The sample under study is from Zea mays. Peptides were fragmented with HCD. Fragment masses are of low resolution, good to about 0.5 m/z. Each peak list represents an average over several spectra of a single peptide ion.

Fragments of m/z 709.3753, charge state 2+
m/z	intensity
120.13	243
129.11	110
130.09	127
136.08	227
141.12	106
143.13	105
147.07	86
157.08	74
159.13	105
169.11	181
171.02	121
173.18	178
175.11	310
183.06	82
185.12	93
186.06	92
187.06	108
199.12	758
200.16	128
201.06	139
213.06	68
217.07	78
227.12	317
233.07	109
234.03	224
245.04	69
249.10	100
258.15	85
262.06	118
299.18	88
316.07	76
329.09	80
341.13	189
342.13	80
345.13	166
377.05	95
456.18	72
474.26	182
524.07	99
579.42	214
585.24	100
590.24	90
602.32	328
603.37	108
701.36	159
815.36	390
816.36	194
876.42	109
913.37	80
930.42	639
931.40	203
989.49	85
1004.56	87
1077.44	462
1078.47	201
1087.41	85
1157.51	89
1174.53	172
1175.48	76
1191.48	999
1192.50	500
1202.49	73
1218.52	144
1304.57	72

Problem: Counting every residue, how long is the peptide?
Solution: 12 residues long.

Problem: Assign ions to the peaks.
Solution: 120.13 = imm. F | 157.08 = y1-H2O | 175.11 = y1 | 199.12 = a2 | 227.12 = b2 | 341.13 = b3 | 345.13 = y3 | 456.18 = y4-H2O | 474.26 = y4 | 585.24 = b5-H2O or y5-NH3 | 602.32 = y5 | 701.36 = y6 | 815.36 = y7 | 913.37 = y8-NH3 | 930.42 = y8 | 931.40 = y8 M+1 | 1077.44 = y9 | 1078.47 = y9 M+1 | 1174.53 = y10-NH3 | 1175.48 = y10-NH3 M+1 | 1191.48 = y10 | 1192.50 = y10 M+1 | 1304.57 = y11

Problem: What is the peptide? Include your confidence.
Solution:
1. IINFDNVQEAVR, probability 99%

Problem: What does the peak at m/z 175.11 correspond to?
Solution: You are looking at y1 at m/z 175.11, which corresponds to the last residue (R), charge 1+.